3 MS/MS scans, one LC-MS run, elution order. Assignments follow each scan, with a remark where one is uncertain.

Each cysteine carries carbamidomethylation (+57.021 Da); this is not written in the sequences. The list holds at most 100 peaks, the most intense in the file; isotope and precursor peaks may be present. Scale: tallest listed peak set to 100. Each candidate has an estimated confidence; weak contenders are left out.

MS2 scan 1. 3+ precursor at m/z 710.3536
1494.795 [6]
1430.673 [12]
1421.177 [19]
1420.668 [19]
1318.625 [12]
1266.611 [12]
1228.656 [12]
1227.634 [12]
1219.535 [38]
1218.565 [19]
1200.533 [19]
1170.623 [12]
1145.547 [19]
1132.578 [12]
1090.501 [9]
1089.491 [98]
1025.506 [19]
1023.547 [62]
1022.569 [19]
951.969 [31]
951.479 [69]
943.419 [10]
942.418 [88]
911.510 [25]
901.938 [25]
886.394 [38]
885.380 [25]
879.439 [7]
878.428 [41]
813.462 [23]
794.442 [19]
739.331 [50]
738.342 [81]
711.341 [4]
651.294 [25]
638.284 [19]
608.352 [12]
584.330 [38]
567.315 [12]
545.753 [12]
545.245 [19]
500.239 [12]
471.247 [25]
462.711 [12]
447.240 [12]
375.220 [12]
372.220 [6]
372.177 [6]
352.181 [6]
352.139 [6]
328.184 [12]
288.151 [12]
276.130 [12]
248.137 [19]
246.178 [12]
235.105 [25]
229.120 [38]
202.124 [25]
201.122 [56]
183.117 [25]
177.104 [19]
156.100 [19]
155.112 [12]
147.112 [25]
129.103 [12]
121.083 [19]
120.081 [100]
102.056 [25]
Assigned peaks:
- 102.056: a1
- 120.081: F immonium
- 121.083: F immonium M+1
- 147.112: y1
- 201.122: a2
- 229.120: b2
- 235.105: internal FS
- 328.184: b3
- 462.711: y8-H2O^2
- 545.245: y9^2
- 651.294: y5
- 794.442: b7-H2O
- 911.510: b8
- 942.418: y8
- 943.419: y8 M+1
- 1089.491: y9
- 1090.501: y9 M+1
- 1430.673: y12
Candidate: EVVENKLVEFGFSDEM(+15.99)IK
Confidence: confident, 99%

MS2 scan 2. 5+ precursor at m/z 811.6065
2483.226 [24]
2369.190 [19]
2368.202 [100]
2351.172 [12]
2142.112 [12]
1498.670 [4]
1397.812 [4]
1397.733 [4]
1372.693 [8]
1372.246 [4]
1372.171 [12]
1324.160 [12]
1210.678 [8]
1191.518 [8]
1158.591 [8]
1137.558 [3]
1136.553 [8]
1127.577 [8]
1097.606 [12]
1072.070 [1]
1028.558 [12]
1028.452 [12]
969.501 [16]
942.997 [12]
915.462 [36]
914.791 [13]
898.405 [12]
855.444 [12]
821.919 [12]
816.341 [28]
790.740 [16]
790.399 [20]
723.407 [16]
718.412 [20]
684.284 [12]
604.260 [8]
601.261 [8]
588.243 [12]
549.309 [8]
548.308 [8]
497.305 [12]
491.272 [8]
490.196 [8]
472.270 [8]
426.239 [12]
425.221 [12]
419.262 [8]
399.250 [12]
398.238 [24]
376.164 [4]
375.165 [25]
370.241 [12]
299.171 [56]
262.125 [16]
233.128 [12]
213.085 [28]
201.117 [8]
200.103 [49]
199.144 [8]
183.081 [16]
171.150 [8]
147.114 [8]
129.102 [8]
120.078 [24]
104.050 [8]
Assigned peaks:
- 104.050: M immonium
- 120.078: F immonium
- 129.102: y1-H2O
- 147.114: y1
- 171.150: internal VV-CO
- 199.144: internal VV
- 200.103: b2
- 213.085: internal PD
- 299.171: b3
- 375.165: internal PYN
- 376.164: internal FNN
- 398.238: b4
- 419.262: y4
- 490.196: internal NDPY
- 497.305: b5
- 548.308: y5
- 549.309: y10^2
- 601.261: internal PYNPE
- 718.412: y7
- 821.919: y14^2
- 914.791: y24^3
- 942.997: y16^2
- 969.501: y9
- 1097.606: y10
- 1127.577: y20-NH3^2
- 1210.678: y11
- 2142.112: y19
- 2351.172: y21-NH3
- 2368.202: y21
- 2369.190: y21 M+1
Candidate: AQVVVPDLFNNDPYNPESGIELMDWLKNHGIEGSKK
Confidence: probable, 90%

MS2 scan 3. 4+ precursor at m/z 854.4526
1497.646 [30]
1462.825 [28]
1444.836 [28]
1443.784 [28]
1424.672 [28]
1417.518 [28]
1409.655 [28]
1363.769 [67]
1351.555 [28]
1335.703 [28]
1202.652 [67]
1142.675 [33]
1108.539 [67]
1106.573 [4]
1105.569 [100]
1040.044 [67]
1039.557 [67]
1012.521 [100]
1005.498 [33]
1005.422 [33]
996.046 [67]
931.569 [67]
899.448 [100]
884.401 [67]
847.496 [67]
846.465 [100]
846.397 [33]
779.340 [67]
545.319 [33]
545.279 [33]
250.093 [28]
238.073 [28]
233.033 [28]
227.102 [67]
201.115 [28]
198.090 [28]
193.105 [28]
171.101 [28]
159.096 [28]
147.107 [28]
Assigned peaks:
- 899.448: b9
- 996.046: y19^2
- 1012.521: b10
- 1039.557: y20^2
- 1363.769: y12
- 1444.836: y13-H2O
- 1462.825: y13
Candidate: VGDVKEGDVIPEVSTAGDIAVTLGEFEKLLEGK
Confidence: possible, 60%
Alternative assignments: none of these, possible, 40%

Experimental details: Conditions of this sample: organism: Schwanniomyces etchellsii; strain: CECT 11406; material: yeast cells. The proteins underwent trypsin digestion. Mass spectrometer used: TripleTOF 6600+.